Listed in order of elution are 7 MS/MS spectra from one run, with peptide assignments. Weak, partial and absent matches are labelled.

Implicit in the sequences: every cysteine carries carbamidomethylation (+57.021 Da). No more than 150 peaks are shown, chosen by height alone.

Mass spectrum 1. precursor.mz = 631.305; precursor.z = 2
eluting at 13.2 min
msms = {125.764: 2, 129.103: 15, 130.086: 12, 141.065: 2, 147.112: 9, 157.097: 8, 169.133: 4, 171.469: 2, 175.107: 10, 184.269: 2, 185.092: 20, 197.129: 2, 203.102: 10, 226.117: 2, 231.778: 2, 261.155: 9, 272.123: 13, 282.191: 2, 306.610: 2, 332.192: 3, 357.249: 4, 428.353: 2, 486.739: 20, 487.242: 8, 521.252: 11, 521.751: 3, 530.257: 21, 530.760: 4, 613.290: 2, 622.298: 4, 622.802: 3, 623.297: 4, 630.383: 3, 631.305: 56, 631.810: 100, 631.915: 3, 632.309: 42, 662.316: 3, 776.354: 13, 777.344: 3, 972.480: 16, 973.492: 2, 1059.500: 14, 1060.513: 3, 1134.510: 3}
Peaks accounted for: 129.103: y1-H2O, 130.086: y1-NH3, 147.112: y1, 169.133: int. PV-CO, 175.107: a2, 185.092: b2-H2O, 197.129: int. PV, 203.102: b2, 261.155: y2, 272.123: b3-H2O, 332.192: y3, 486.739: y9++, 487.242: y9++ iso1, 521.252: y10-H2O++, 521.751: y10-H2O++ iso1, 530.257: y10++, 530.760: y10++ iso1, 622.298: parent-H2O++, 622.802: parent-H2O++ iso1, 631.305: parent++, 662.316: y6, 776.354: y7, 972.480: y9, 973.492: y9 iso1, 1059.500: y10
Possible identities: {"TTSPVNDNTANK": "firm"}
Modified residues: none | Calculated mass: 1260.5946 Da | Backbone bonds with an ion: 7 of 11 | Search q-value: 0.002 | Source protein: RNA polymerase II degradation factor 1 (DDB_G0270388, Q55BS4) | Position in protein: 723-734 | Protein's organism: Dictyostelium discoideum | Observed mass: 1260.595 Da

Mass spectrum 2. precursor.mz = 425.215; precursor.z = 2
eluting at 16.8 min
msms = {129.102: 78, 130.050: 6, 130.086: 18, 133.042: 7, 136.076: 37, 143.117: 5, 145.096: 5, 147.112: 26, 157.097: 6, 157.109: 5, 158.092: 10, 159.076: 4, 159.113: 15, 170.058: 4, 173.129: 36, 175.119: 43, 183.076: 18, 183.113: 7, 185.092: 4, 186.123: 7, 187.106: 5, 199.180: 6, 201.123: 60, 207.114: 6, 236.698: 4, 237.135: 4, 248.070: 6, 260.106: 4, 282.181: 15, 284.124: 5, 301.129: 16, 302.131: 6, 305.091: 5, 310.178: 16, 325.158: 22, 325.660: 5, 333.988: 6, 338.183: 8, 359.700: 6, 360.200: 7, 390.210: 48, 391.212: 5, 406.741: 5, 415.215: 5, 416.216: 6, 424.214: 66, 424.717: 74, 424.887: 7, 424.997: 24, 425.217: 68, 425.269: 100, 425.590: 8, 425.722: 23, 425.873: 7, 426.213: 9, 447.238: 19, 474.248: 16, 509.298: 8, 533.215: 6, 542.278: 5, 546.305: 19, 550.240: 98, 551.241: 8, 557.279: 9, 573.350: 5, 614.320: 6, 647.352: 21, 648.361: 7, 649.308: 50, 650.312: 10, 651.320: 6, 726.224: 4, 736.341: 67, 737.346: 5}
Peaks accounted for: 133.042: imm C(cam), 157.109: y1-H2O, 158.092: y1-NH3, 159.076: int. SA, 159.113: int. SV-CO, 173.129: a2, 175.119: y1, 183.113: b2-H2O, 187.106: int. SV, 201.123: b2, 260.106: int. VC, 282.181: b3-H2O, 305.091: int. CGS, 325.158: y6++, 325.660: y6++ iso1, 390.210: y4, 391.212: y4 iso1, 425.217: parent++, 425.722: parent++ iso1, 533.215: y5-NH3, 550.240: y5, 551.241: y5 iso1, 649.308: y6, 650.312: y6 iso1, 651.320: y6 iso2, 736.341: y7, 737.346: y7 iso1
Possible identities: {"LSVCGSAR": "good"}
Modified residues: only the fixed ones | Calculated mass: 848.4174 Da | Backbone bonds with an ion: 5 of 7 | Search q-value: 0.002 | Source protein: Expansin-like protein 8 (expl8, Q54C80) | Position in protein: 26-33 | Protein's organism: Dictyostelium discoideum | Observed mass: 848.415 Da

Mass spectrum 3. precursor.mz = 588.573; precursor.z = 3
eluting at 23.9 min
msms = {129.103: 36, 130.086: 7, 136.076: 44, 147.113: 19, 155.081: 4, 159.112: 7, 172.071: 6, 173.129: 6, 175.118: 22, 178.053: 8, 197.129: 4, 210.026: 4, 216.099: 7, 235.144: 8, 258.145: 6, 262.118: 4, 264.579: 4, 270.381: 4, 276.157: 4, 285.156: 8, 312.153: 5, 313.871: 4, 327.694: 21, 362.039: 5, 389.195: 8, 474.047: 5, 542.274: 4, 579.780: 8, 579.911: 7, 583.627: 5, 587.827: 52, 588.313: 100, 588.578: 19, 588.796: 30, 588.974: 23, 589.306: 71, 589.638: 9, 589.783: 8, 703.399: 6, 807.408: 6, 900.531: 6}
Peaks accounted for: nothing assigned
Possible identities: none found
Observed mass: 1762.697 Da

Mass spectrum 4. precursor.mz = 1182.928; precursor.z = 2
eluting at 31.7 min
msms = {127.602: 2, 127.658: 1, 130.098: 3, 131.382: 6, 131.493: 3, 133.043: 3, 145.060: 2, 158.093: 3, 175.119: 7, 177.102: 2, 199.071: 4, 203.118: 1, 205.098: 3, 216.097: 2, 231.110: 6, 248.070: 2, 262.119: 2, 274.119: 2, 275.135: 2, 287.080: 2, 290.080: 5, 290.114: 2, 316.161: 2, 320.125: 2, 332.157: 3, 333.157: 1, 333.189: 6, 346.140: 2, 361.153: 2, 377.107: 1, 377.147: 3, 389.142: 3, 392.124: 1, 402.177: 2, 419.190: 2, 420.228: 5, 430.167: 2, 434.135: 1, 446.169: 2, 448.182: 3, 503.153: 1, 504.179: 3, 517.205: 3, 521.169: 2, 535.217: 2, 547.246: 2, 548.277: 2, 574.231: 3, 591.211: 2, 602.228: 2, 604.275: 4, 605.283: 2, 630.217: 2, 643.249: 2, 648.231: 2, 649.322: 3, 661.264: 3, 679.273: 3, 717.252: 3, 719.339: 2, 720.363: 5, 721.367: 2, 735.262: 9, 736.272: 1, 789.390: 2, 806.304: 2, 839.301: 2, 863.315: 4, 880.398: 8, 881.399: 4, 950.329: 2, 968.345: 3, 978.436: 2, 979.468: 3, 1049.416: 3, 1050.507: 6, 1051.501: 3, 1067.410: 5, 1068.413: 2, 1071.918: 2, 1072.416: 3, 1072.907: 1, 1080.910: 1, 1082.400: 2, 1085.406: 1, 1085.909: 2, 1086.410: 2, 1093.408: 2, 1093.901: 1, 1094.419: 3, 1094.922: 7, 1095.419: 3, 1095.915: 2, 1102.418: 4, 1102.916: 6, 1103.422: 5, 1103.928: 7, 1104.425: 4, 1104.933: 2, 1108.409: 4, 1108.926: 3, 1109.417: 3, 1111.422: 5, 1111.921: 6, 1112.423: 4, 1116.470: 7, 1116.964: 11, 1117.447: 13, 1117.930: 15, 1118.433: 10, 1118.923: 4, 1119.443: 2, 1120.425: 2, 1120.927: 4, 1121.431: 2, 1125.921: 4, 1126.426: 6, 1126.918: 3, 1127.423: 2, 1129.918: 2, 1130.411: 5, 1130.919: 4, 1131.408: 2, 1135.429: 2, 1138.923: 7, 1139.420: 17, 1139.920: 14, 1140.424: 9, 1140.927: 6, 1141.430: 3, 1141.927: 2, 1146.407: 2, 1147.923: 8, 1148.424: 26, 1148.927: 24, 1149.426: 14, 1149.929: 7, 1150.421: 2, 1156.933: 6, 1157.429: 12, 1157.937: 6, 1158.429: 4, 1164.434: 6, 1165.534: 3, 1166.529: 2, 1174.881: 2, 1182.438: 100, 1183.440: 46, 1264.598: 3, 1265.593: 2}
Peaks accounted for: nothing assigned
Possible identities: no peptide assigned
Observed mass: 2363.841 Da

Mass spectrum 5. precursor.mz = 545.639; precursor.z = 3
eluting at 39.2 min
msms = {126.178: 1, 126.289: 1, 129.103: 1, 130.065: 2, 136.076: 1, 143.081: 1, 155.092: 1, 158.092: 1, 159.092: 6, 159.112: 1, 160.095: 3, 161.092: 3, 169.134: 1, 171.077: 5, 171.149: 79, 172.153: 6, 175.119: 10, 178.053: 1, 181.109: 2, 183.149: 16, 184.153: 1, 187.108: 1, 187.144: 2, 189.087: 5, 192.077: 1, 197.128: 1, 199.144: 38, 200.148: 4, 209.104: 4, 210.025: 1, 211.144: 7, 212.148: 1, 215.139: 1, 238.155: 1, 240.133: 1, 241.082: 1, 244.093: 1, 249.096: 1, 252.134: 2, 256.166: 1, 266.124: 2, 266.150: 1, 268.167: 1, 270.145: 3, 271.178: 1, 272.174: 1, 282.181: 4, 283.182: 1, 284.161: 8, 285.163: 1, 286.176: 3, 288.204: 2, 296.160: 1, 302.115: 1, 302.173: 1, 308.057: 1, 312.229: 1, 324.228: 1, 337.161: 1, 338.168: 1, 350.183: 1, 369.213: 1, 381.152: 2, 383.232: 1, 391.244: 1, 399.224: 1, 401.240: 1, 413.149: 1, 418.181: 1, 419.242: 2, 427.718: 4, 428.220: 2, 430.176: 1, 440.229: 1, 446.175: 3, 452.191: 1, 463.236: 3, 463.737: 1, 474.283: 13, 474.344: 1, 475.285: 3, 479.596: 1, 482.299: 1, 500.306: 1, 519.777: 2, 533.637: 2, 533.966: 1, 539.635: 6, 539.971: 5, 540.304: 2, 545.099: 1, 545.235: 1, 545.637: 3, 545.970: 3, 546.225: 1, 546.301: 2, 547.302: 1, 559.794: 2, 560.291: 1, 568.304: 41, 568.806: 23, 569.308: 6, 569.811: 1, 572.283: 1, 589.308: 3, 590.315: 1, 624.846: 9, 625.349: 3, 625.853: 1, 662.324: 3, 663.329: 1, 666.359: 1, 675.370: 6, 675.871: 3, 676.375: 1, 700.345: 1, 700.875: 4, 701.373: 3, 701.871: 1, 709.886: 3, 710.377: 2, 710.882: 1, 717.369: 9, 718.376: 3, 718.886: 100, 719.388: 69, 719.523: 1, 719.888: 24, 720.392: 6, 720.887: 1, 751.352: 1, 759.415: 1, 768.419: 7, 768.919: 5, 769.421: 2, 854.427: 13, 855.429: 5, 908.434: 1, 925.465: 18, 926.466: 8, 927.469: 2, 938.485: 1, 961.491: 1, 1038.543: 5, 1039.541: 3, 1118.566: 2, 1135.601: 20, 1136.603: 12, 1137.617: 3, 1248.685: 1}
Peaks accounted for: nothing assigned
Possible identities: unidentified
Observed mass: 1633.895 Da

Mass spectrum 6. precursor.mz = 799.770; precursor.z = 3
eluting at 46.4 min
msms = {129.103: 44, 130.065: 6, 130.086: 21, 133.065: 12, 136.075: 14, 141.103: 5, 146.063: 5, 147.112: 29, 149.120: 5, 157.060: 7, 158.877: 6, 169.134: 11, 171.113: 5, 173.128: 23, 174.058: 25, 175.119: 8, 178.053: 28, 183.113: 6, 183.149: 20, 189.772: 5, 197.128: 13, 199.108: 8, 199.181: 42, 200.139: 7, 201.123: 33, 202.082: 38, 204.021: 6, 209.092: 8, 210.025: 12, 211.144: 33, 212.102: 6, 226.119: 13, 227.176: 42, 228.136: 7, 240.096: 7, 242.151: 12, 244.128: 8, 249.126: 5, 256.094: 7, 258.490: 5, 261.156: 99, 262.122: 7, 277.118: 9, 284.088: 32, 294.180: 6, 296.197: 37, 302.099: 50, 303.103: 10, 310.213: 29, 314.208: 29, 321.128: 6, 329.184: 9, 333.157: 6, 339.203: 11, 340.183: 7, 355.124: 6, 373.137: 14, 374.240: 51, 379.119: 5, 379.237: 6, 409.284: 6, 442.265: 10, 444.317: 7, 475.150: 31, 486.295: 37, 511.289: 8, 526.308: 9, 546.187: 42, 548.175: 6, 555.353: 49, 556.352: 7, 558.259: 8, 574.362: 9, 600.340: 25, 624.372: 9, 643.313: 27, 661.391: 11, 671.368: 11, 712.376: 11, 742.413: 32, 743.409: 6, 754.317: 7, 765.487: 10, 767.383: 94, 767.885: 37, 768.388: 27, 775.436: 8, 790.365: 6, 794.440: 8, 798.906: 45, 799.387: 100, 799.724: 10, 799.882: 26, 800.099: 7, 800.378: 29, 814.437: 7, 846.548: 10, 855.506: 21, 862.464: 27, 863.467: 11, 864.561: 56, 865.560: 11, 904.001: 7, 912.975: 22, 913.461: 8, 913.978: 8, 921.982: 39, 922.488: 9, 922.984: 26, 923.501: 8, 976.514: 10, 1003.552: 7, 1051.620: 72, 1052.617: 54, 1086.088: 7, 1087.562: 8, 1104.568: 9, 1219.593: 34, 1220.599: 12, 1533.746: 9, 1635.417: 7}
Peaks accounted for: 129.103: y1-H2O, 130.086: y1-NH3, 147.112: y1, 173.128: int. LS-CO, 183.113: int. LS-H2O, 183.149: int. PL-CO, 199.181: a2, 200.139: int. NI-CO, 201.123: int. LS, 202.082: int. SN, 211.144: int. PL, 226.119: int. QP, 227.176: b2, 228.136: int. NI, 242.151: int. IQ, 244.128: y2-NH3, 261.156: y2, 296.197: b3-H2O, 310.213: int. PLV, 314.208: b3, 329.184: int. SIQ, 339.203: int. IQP, 374.240: y3, 409.284: b4-H2O, 442.265: int. LSIQ, 511.289: int. PLVSN, 555.353: b5, 556.352: b5 iso1, 574.362: y5, 624.372: int. PLVSNI, 661.391: y6, 765.487: b7, 767.383: y14++, 767.885: y14++ iso1, 768.388: y14++ iso2, 775.436: y7, 846.548: b8-H2O, 862.464: y8, 863.467: y8 iso1, 864.561: b8, 865.560: b8 iso1, 912.975: y17-H2O++, 913.461: y17-NH3++, 921.982: y17++, 922.488: y17++ iso1, 976.514: y9, 1086.088: y20++, 1104.568: y10, 1219.593: y11, 1220.599: y11 iso1, 1533.746: y14
Possible identities: {"ILSIQPLVSNIDQNSNSSIINK": "firm"}
Modified residues: none | Calculated mass: 2396.2911 Da | Backbone bonds with an ion: 15 of 21 | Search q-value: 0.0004 | Source protein: Uncharacterized protein (DDB_G0279039, Q54XC9) | Position in protein: 381-402 | Protein's organism: Dictyostelium discoideum | Observed mass: 2396.288 Da

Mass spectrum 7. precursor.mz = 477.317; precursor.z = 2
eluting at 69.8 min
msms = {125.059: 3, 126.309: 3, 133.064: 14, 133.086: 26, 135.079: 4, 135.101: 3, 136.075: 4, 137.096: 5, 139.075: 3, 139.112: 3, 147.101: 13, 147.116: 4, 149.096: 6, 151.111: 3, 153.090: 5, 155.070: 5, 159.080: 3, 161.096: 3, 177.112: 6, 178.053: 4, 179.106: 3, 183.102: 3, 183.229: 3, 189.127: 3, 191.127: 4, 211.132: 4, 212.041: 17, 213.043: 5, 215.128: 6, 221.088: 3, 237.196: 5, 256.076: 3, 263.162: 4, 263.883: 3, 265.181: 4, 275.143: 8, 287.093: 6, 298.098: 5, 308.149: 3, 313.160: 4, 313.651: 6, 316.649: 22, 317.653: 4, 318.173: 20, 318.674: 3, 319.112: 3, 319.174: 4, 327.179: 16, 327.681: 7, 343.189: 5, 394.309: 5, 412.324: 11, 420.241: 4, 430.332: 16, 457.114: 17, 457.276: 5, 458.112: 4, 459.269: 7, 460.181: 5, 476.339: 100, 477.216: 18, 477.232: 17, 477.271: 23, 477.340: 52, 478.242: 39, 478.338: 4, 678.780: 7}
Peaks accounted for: nothing assigned
Possible identities: none found
Observed mass: 952.619 Da

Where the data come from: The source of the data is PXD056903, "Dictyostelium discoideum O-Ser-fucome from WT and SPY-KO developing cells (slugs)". Derived from Dictyostelium discoideum. The sample: strain: AX3; genotype: wild type; treatment: immunoprecipitation with anti-O-Ser-fucose antibody; extract: anti-FOS immunoprecipitate. Cleavage enzyme: trypsin. Instrument = Q Exactive Plus; fragmentation = HCD.